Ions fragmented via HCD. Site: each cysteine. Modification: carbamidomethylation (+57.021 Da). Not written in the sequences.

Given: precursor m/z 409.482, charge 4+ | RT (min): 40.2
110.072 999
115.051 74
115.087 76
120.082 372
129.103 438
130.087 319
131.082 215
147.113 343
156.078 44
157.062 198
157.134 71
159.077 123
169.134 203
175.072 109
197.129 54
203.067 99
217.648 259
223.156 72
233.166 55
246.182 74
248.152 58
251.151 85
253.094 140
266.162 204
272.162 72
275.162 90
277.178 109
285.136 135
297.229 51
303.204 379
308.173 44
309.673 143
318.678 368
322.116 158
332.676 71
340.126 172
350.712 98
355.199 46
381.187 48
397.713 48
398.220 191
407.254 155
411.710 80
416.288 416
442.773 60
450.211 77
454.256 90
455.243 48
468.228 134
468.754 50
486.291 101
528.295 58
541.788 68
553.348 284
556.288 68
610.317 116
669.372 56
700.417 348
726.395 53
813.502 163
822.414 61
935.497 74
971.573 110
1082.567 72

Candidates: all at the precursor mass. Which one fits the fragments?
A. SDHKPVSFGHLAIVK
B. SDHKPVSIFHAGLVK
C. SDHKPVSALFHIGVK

The peptide is SDHKPVSALFHIGVK (C). Matched b and y ions: 9 for A, 11 for B and 22 for C.

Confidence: 0.99
Peak identities: {"110.072": "imm(H)", "120.082": "imm(F)", "129.103": "y1-H2O", "130.087": "y1-NH3", "131.082": "internal SA-CO", "147.113": "y1", "159.077": "internal SA", "169.134": "internal PV-CO", "175.072": "a2", "197.129": "internal PV", "203.067": "b2", "223.156": "internal HI-CO", "246.182": "y2", "251.151": "internal HI", "253.094": "internal DH", "266.162": "internal HK", "272.162": "internal SAL", "277.178": "y5++", "285.136": "internal FH", "303.204": "y3", "308.173": "internal HIG", "322.116": "b3-H2O", "332.676": "b6++", "340.126": "b3", "350.712": "y6++", "355.199": "internal PVSA", "381.187": "internal DHK", "398.220": "internal LFH", "407.254": "y7++", "411.710": "b8++", "416.288": "y4", "442.773": "y8++", "450.211": "b4-H2O", "455.243": "internal FHIG", "486.291": "y9++", "541.788": "b10++", "553.348": "y5", "610.317": "b11++", "700.417": "y6", "813.502": "y7", "822.414": "b8", "935.497": "b9", "971.573": "y9", "1082.567": "b10"}